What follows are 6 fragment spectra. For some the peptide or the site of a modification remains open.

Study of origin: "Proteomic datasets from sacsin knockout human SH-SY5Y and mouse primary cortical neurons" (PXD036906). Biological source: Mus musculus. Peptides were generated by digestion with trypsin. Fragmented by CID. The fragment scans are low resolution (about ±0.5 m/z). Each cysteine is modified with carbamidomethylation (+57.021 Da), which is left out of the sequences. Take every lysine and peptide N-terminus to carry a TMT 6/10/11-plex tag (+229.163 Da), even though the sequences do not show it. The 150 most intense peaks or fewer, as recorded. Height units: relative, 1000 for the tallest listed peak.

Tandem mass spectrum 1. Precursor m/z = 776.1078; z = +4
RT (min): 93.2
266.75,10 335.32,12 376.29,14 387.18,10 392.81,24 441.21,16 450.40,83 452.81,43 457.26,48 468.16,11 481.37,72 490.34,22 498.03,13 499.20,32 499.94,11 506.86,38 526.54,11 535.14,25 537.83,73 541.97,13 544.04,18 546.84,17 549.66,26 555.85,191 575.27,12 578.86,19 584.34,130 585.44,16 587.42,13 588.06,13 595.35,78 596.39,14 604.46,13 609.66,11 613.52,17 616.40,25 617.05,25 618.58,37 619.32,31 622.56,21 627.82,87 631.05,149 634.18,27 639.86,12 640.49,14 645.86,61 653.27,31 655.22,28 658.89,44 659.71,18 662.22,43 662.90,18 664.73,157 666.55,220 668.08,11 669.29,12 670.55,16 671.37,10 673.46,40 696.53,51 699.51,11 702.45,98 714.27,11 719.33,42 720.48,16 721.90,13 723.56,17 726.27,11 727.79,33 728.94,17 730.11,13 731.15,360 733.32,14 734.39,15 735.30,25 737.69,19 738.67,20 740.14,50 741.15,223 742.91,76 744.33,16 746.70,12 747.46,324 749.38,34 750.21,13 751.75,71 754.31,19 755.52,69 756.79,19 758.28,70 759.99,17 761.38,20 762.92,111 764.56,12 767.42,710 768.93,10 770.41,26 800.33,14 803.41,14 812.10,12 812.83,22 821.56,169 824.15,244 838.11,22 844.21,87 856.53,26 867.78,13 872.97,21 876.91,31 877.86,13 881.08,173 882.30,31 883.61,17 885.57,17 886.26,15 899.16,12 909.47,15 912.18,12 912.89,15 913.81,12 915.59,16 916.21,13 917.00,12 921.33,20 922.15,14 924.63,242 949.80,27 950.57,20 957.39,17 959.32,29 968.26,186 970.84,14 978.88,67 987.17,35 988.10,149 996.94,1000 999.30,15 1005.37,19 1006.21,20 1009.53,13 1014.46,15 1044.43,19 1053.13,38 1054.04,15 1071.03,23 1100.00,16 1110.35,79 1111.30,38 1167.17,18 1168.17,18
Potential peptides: {"SAS(+79.97)PDDDLGSSNWEAADLGNEERK": "likely", "S(+79.97)ASPDDDLGSSNWEAADLGNEERK": "unlikely"}
The doubt is over which residue is modified.
What each peak is (best match): 450.40 is b7-H3PO4++ | 457.26 is b3-H3PO4 | 555.85 is b8++ | 584.34 is b9++ | 627.82 is b10++ | 631.05 is y9++ | 634.18 is b4-H2O | 664.73 is y16+++ | 666.55 is y10++ | 702.45 is y17+++ | 731.15 is y11++ | 767.42 is b5 | 821.56 is b13++ | 824.15 is y12++ | 881.08 is y13++ | 924.63 is y14++ | 968.26 is y15++ | 996.94 is y16++ | 1053.13 is y17++ | 1110.35 is b8 | 1111.30 is b8 isotope

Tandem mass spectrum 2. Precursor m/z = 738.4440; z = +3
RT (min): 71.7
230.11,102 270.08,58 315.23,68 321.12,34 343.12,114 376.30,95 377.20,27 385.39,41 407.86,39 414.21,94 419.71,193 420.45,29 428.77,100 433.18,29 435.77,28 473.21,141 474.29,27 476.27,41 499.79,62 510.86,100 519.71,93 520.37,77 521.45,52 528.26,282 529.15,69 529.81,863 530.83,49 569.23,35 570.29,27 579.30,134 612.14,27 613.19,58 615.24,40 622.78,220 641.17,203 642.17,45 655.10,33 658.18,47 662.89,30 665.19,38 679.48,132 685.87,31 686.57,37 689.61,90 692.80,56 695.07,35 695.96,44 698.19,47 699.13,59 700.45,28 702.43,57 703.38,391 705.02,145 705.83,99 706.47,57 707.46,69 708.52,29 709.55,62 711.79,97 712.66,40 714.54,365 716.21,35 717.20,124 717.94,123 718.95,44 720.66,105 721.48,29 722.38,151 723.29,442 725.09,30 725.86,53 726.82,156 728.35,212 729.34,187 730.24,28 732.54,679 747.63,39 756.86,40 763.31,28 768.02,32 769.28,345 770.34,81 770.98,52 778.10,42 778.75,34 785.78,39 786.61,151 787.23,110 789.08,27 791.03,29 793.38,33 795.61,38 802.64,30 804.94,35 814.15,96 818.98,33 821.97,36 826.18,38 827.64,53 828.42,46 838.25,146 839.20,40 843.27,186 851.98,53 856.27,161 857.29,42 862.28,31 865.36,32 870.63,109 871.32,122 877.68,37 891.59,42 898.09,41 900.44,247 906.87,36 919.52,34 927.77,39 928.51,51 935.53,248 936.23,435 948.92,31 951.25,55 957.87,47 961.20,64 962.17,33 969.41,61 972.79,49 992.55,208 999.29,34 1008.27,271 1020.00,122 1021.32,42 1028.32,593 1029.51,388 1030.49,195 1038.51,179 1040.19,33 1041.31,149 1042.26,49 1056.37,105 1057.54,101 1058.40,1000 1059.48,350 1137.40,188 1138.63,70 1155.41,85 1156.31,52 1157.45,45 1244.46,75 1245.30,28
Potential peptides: {"IANLQSISVPFGGARPK": "confident"}
What each peak is: 343.12 is b1 | 376.30 is y1 | 377.20 is y1 isotope | 414.21 is b2 | 473.21 is y2 | 474.29 is y2 isotope | 519.71 is b8-H2O++ | 528.26 is b3 | 529.15 is b3 isotope | 529.81 is y8++ | 579.30 is y9++ | 622.78 is y10++ | 641.17 is b4 | 642.17 is b4 isotope | 679.48 is y11++ | 723.29 is y12++ | 732.54 is p-H2O+++ | 769.28 is b5 | 770.34 is b5 isotope | 787.23 is y13++ | 814.15 is y6 | 838.25 is b6-H2O | 839.20 is b6-H2O isotope | 843.27 is y14++ | 856.27 is b6 | 857.29 is b6 isotope | 871.32 is b15++ | 900.44 is y15++ | 936.23 is y16++ | 969.41 is b7 | 1056.37 is b8 | 1058.40 is y8 | 1059.48 is y8 isotope | 1155.41 is b9 | 1156.31 is b9 isotope | 1244.46 is y10 | 1245.30 is y10 isotope

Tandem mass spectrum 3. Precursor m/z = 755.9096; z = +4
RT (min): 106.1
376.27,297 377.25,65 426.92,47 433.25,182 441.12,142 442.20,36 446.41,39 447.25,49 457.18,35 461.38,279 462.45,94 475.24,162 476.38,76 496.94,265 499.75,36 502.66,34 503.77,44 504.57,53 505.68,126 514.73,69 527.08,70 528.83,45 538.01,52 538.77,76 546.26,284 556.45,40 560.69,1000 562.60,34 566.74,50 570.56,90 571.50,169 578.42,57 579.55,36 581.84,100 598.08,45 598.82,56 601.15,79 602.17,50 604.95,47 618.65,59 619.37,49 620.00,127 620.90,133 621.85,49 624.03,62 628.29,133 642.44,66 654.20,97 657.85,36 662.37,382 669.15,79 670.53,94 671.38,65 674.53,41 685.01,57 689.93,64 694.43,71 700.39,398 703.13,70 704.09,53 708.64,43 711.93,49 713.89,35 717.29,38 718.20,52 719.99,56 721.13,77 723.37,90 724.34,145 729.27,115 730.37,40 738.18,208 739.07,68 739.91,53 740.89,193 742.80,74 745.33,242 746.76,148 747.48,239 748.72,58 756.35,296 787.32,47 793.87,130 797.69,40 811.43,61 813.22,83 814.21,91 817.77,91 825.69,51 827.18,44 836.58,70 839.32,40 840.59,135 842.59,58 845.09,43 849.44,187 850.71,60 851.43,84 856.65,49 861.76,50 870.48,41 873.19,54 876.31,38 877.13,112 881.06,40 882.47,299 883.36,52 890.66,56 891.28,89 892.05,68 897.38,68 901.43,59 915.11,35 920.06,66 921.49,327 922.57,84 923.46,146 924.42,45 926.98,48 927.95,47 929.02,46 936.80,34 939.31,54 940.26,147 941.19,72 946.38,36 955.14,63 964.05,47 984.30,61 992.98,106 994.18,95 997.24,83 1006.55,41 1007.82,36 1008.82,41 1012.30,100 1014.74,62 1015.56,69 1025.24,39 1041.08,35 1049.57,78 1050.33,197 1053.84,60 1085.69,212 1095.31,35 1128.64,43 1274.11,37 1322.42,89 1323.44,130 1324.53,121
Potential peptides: {"ALLTWTLNPQIDNEALFSCEVK": "probable"}
What each peak is: 376.27 is y1 | 377.25 is y1 isotope | 475.24 is y2 | 628.29 is b4 | 740.89 is b11++ | 747.48 is y4-NH3 | 851.43 is y5 | 940.26 is y14++ | 997.24 is y15++ | 1012.30 is b16++ | 1085.69 is b17++ | 1323.44 is b21++

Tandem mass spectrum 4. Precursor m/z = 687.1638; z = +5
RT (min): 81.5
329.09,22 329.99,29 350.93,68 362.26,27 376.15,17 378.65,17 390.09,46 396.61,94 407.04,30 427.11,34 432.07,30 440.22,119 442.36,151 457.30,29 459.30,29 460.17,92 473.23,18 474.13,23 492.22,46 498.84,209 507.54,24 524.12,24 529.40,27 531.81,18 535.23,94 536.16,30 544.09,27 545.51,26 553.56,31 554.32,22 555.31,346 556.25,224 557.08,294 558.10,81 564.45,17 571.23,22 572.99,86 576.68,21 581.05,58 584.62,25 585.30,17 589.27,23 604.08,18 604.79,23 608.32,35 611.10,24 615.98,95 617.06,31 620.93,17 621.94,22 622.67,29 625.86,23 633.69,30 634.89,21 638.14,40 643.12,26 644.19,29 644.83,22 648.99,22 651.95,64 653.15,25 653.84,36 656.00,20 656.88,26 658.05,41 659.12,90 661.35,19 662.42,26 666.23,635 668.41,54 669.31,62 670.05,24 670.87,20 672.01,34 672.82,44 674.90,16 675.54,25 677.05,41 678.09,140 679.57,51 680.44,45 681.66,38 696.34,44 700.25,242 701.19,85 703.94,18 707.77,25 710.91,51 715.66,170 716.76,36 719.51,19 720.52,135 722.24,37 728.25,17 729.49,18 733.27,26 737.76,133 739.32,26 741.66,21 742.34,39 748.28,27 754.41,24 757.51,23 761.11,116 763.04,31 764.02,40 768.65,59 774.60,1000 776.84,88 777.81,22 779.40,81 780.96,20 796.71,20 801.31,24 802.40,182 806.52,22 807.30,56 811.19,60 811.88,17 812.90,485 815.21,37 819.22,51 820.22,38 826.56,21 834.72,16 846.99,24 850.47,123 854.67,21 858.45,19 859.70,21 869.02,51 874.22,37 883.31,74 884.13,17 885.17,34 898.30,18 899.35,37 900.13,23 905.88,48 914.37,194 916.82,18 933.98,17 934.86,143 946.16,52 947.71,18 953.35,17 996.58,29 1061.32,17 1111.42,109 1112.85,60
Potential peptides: {"LLVPCALDPPNTNCYVCASKPEVTVR": "confident"}
What each peak is: 442.36 is b6++ | 474.13 is y4 | 498.84 is b7++ | 555.31 is b3 | 572.99 is y8++ | 700.25 is y6 | 701.19 is y6 isotope | 737.76 is y11++ | 774.60 is y18+++ | 812.90 is y19+++ | 850.47 is y20+++ | 996.58 is b7 | 1111.42 is b8

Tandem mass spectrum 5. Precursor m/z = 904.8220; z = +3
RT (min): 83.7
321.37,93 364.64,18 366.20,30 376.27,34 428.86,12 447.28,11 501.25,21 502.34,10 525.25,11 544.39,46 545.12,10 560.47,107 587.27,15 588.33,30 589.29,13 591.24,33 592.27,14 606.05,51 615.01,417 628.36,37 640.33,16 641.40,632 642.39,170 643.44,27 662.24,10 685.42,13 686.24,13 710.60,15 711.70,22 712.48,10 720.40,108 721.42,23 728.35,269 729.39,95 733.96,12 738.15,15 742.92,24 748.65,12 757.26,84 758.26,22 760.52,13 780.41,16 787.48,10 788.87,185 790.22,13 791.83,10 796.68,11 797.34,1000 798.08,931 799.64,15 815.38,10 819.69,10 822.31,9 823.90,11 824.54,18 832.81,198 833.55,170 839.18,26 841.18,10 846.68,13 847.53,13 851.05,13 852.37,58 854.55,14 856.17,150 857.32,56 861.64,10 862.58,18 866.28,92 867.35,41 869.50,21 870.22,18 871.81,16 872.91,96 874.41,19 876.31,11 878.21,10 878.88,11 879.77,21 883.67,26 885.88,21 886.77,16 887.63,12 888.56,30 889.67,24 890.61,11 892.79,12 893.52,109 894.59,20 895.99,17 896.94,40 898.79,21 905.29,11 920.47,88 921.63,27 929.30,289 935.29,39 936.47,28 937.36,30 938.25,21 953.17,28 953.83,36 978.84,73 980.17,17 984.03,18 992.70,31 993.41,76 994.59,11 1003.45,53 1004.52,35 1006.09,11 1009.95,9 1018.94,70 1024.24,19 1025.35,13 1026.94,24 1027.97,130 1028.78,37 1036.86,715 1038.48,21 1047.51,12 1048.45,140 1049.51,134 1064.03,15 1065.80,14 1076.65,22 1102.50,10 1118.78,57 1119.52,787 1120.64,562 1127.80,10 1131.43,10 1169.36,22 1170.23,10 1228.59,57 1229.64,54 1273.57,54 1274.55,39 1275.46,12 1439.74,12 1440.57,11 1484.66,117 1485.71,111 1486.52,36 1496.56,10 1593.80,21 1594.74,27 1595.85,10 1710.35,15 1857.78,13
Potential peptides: {"TQQGLYQAPGPNPQFQSPPAK": "confident"}
What each peak is: 321.37 is y4++ | 376.27 is y1 | 544.39 is y3 | 560.47 is b8++ | 615.01 is y9++ | 628.36 is b10-H2O++ | 641.40 is y4 | 642.39 is y4 isotope | 720.40 is y11++ | 728.35 is y5 | 742.92 is b12++ | 757.26 is b5 | 758.26 is b5 isotope | 788.87 is y13-NH3++ or y13-H2O++ | 797.34 is y13++ | 832.81 is y14++ | 896.94 is y15++ | 920.47 is b6 | 921.63 is b6 isotope | 929.30 is b15++ | 1003.45 is y7 | 1004.52 is y7 isotope | 1027.97 is b17-H2O++ or b17-NH3++ | 1036.86 is b17++ | 1048.45 is b7 | 1119.52 is b8 | 1120.64 is b8 isotope | 1228.59 is y9 | 1229.64 is y9 isotope | 1273.57 is b10 | 1274.55 is b10 isotope | 1484.66 is b12 | 1485.71 is b12 isotope | 1593.80 is y13

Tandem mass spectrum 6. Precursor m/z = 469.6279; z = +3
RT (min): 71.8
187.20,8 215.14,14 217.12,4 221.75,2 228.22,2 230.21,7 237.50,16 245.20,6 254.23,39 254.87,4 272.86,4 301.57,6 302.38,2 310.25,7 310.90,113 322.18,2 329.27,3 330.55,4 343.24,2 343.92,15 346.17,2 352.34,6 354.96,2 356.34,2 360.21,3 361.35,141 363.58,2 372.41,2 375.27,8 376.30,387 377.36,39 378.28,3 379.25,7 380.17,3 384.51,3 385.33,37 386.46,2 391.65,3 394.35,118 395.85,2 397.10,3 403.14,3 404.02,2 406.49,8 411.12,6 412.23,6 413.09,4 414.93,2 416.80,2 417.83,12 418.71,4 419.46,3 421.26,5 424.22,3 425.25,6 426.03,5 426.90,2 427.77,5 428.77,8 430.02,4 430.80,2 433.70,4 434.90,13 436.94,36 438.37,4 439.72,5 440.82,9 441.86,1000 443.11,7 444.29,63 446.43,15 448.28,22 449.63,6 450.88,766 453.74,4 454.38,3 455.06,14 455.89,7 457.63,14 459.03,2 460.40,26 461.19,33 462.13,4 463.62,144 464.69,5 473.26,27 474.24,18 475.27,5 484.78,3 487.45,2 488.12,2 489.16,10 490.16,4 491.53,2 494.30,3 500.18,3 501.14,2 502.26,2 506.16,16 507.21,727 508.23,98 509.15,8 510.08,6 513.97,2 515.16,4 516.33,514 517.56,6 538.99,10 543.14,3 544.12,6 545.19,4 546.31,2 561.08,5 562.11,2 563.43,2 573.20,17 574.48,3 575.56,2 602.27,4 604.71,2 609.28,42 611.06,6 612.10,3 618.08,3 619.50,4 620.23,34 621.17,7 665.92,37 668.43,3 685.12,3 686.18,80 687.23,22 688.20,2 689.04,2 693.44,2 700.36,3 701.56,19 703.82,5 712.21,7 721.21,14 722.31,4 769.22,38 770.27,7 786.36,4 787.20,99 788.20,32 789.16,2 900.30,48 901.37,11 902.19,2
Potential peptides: {"ETLITIMK": "confident"}
What each peak is: 254.23 is y2++ | 310.90 is y3++ | 361.35 is y4++ | 376.30 is y1 | 377.36 is y1 isotope | 394.35 is b5++ | 441.86 is b6-H2O++ | 450.88 is b6++ | 463.62 is p-H2O+++ | 507.21 is y2 | 508.23 is y2 isotope | 516.33 is b7++ | 620.23 is y3 | 621.17 is y3 isotope | 686.18 is b4 | 687.23 is b4 isotope | 769.22 is b5-H2O | 770.27 is b5-H2O isotope | 787.20 is b5 | 788.20 is b5 isotope | 900.30 is b6 | 901.37 is b6 isotope